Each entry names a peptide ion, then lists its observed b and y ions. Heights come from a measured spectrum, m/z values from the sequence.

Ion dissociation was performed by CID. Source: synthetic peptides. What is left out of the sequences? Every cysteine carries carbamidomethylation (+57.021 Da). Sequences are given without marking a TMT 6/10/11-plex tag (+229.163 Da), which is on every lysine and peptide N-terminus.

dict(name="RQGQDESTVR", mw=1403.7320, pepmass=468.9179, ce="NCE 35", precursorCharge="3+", mass=[175.12, 193.64, 231.64, 257.67, 274.19, 286.18, 350.21, 375.24, 386.27, 407.72, 417.70, 446.21, 462.27, 472.24, 510.24, 514.33, 515.76, 566.28, 571.35, 591.31, 615.82, 706.34, 834.40, 891.42, 1131.56], relInt=[21, 1, 1, 1, 2, 4, 4, 8, 5, 100, 2, 5, 33, 1, 2, 1, 7, 45, 3, 40, 26, 9, 1, 1, 1], assignment=["y1", "b1++", "y4++", "b2++", "y2", "b3++", "b4++", "y3", "b1", "b5++", "y7++", "y8++", "y4", "b6++", "y9++", "b2", "b7++", "b8++", "b3", "y5", "b9++", "y6", "y7", "y8", "b8"])

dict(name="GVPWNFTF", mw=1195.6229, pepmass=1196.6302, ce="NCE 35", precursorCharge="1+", mass=[386.26, 528.25, 669.39, 783.44, 811.38, 910.45, 930.50, 1031.55], relInt=[19, 2, 9, 28, 37, 4, 43, 100], assignment=["b2", "y4", "b4", "b5", "y6", "y7", "b6", "b7"])

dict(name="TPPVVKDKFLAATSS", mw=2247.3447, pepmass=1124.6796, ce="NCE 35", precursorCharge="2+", mass=[331.22, 598.38, 624.39, 723.46, 763.45, 777.01, 812.99, 850.54, 862.52, 907.08, 911.05, 942.60, 959.57, 978.12, 1028.64, 1053.61, 1072.16, 1080.72, 1168.64, 1195.75, 1525.90, 1624.97, 1821.09, 1918.14], relInt=[2, 2, 2, 2, 16, 8, 10, 7, 26, 14, 2, 16, 100, 10, 14, 24, 6, 7, 2, 21, 3, 5, 1, 11], assignment=["b1", "b7++", "b4", "b5", "y10++", "b8++", "y11++", "b9++", "y12++", "b10++", "y13++", "b11++", "y14++", "b12++", "b13++", "y8", "b14++", "b6", "y9", "b7", "y10", "y11", "y13", "y14"])

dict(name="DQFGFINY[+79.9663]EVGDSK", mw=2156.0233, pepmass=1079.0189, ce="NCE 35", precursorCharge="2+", mass=[345.20, 376.28, 463.31, 473.26, 578.33, 620.32, 635.36, 667.32, 677.35, 734.42, 740.85, 769.36, 824.41, 842.89, 863.47, 906.92, 937.50, 1051.54, 1106.50, 1220.54, 1294.57, 1333.62, 1423.61, 1480.69, 1522.68, 1537.71, 1579.70, 1684.78, 1694.73, 1781.76, 1812.84], relInt=[20, 27, 100, 23, 8, 24, 24, 1, 17, 24, 2, 3, 37, 2, 11, 5, 40, 46, 10, 29, 11, 16, 17, 11, 23, 21, 5, 13, 67, 6, 3], assignment=["b1", "y1", "y2", "b2", "y3", "b3", "y4", "y9++", "b4", "y5", "y10++", "y11++", "b5", "y12++", "y6", "y13++", "b6", "b7", "y7", "y8", "b8", "y9", "b9", "y10", "b10", "y11", "b11", "y12", "b12", "b13", "y13"])

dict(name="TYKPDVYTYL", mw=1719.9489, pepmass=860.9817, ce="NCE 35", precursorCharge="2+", mass=[331.22, 494.28, 532.31, 581.85, 663.38, 695.88, 713.90, 773.37, 795.43, 851.54, 870.42, 1063.62, 1162.69, 1227.68, 1325.75, 1390.75], relInt=[2, 1, 100, 20, 26, 1, 36, 7, 38, 15, 1, 6, 3, 2, 4, 2], assignment=["b1", "b2", "b5++", "b6++", "b7++", "y9++", "b8++", "y6", "b9++", "b3", "y7", "b5", "b6", "y8", "b7", "y9"])

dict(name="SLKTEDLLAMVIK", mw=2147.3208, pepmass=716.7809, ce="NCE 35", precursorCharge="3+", mass=[317.20, 360.24, 376.28, 394.28, 395.76, 430.29, 444.80, 452.30, 489.36, 508.84, 509.32, 566.83, 588.43, 623.38, 630.88, 679.92, 681.40, 719.47, 780.96, 787.54, 790.51, 830.49, 860.03, 887.03, 888.59, 903.59, 916.57, 1016.67, 1017.63, 1131.70, 1132.66, 1245.75, 1260.74], relInt=[2, 1, 97, 2, 2, 3, 7, 1, 67, 2, 10, 81, 42, 54, 32, 100, 9, 1, 63, 5, 34, 53, 4, 26, 7, 19, 5, 18, 11, 4, 2, 1, 2], assignment=["b1", "y4++", "y1", "b3++", "y5++", "b2", "b4++", "y6++", "y2", "y7++", "b5++", "b6++", "y3", "b7++", "y9++", "b8++", "y10++", "y4", "b10++", "b3", "y5", "b11++", "y11++", "b12++", "b4", "y6", "y12++", "y7", "b5", "y8", "b6", "b7", "y9"])

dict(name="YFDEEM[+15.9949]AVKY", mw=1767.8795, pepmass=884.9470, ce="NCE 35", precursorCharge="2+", mass=[539.34, 655.33, 784.37, 794.41, 856.48, 913.41, 1114.57, 1230.56], relInt=[29, 100, 14, 86, 14, 29, 43, 14], assignment=["y2", "b3", "b4", "b9++", "y5", "b5", "y7", "b8"])

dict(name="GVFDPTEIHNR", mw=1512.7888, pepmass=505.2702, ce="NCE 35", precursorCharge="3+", mass=[175.12, 213.61, 270.16, 289.16, 334.68, 385.20, 386.26, 426.22, 433.73, 491.24, 533.33, 539.30, 613.32, 614.31, 648.36, 668.35, 670.35, 769.40, 846.46, 866.45, 975.50, 1088.58], relInt=[2, 1, 2, 4, 1, 2, 3, 12, 100, 2, 3, 8, 4, 1, 71, 10, 4, 3, 1, 1, 3, 1], assignment=["y1", "y3++", "y4++", "y2", "y5++", "y6++", "b2", "y3", "y7++", "y8++", "b3", "y4", "b9++", "y10++", "b4", "y5", "b10++", "y6", "b6", "y7", "b7", "b8"])

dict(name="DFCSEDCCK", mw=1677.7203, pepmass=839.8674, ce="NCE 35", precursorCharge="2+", mass=[345.20, 376.28, 492.27, 536.31, 652.30, 696.34, 739.33, 811.36, 868.37, 940.41, 983.40, 1027.44, 1143.43, 1187.47, 1303.46, 1334.54], relInt=[16, 7, 7, 8, 11, 100, 7, 25, 18, 6, 91, 13, 4, 8, 2, 14], assignment=["b1", "y1", "b2", "y2", "b3", "y3", "b4", "y4", "b5", "y5", "b6", "y6", "b7", "y7", "b8", "y8"])

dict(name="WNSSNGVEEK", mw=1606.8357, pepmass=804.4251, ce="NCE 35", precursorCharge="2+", mass=[376.28, 416.25, 505.32, 530.29, 617.32, 634.36, 704.36, 733.43, 818.40, 875.42, 904.49, 974.49, 991.53, 1078.56, 1103.53, 1192.60, 1232.57], relInt=[100, 30, 73, 43, 30, 55, 18, 22, 32, 22, 38, 48, 35, 50, 60, 60, 60], assignment=["y1", "b1", "y2", "b2", "b3", "y3", "b4", "y4", "b5", "b6", "y6", "b7", "y7", "y8", "b8", "y9", "b9"])

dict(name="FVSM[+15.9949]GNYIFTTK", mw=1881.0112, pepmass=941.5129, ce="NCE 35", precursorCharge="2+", mass=[376.28, 377.24, 476.31, 477.32, 563.34, 578.37, 586.83, 725.44, 838.52, 881.44, 1001.59, 1044.50, 1157.59, 1172.65, 1406.72, 1505.79, 1506.75], relInt=[86, 57, 43, 29, 29, 43, 100, 71, 29, 14, 29, 29, 29, 43, 29, 29, 29], assignment=["y1", "b1", "b2", "y2", "b3", "y3", "y8++", "y4", "y5", "b6", "y6", "b7", "b8", "y8", "y10", "y11", "b11"])